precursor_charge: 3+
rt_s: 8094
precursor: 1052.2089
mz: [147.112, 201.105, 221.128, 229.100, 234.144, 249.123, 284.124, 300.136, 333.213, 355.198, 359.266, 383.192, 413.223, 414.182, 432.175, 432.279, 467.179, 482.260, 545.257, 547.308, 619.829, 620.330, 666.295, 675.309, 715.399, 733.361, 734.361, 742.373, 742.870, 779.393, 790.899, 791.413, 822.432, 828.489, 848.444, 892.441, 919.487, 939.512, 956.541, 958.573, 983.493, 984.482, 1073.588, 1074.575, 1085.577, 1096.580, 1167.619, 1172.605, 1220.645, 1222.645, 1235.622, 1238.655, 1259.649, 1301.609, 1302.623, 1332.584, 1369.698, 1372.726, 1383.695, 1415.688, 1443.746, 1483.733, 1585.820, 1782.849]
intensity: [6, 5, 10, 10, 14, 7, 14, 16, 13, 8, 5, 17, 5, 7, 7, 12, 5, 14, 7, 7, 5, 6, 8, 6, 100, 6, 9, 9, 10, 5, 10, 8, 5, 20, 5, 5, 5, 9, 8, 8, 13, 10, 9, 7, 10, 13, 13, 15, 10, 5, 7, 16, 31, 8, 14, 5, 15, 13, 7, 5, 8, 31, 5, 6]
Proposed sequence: TFAQDVALHIAAMNPMAISSEQIPADVVSK [probable, 90%]
Formula: C138H224N36O44S2
Monoisotopic mass: 3153.5839 Da
Explained intensity: 77%
Bond coverage: 22 of 29
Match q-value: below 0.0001
Fragment assignments: y(1) at 147.112, y(2) at 234.144, y(3) at 333.213, y(4) at 432.279, y(5) at 547.308, y(7) at 715.399, y(8) at 828.489, y(9) at 956.541, y(10) at 1085.577, y(11) at 1172.605, y(12) at 1259.649, y(13) at 1372.726, y(14) at 1443.746, b(2) at 249.123, b(7) at 733.361, b(9) at 983.493, b(10) at 1096.580, b(11) at 1167.619, b(12) at 1238.655, b(12)++ at 619.829, b(13) at 1369.698, b(14) at 1483.733, b(14)++ at 742.373, b(15)++ at 790.899, b(17) at 1782.849, y(9)-NH3 at 939.512, y(15)-NH3++ at 779.393, b(12)-H2O at 1220.645, a(2) at 221.128, internal PM-CO at 201.105, internal PM at 229.100, internal PAD at 284.124, internal PMA at 300.136, internal PADV at 383.192, internal PMAI at 413.223, internal AMNP at 414.182, internal SSEQ at 432.175, internal PADVV at 482.260, b(12)++ isotope at 620.330, b(14)++ isotope at 742.870

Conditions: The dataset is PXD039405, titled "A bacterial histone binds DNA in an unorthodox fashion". Sample details: organism: Bdellovibrio bacteriovorus; material: cells; extract: whole cell extract; method: Q Exactive, HCD, 120 min gradient. The protease here was trypsin. The data were collected using HCD fragmentation.